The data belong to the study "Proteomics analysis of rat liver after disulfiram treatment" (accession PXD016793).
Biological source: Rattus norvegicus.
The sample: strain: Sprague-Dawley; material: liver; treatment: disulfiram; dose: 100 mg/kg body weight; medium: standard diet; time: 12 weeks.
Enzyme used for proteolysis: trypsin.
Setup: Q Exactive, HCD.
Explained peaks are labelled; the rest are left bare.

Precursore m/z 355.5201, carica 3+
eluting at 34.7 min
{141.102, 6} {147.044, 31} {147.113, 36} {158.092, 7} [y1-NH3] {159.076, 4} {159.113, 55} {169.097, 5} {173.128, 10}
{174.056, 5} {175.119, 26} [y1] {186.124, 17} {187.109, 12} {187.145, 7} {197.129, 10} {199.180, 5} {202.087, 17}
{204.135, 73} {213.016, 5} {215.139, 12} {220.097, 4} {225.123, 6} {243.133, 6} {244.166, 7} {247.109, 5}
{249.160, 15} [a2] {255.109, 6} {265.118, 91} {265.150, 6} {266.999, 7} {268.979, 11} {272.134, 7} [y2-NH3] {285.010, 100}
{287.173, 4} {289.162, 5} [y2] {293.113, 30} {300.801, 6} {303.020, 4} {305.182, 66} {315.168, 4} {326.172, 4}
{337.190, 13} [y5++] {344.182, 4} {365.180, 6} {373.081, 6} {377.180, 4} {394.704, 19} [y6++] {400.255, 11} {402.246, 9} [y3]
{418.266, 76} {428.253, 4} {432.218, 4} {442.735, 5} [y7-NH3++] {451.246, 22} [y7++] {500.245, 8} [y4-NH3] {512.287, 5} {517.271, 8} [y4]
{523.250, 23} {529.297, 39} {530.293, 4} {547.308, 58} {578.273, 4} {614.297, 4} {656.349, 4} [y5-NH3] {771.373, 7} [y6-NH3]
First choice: YIDRDLNR
Match confidence: 90%
Molecular formula: C45H73N15O15
Monoisotopic mass: 1063.5411 Da
Matched intensity: 14%
Protein match: N-acyl-aromatic-L-amino acid amidohydrolase (carboxylate-forming) (Acy3, Q5M876)
Residues: 64-71
Species: Rattus norvegicus
Precursor neutral mass: 1063.538 Da
Residues the ladder does not order: none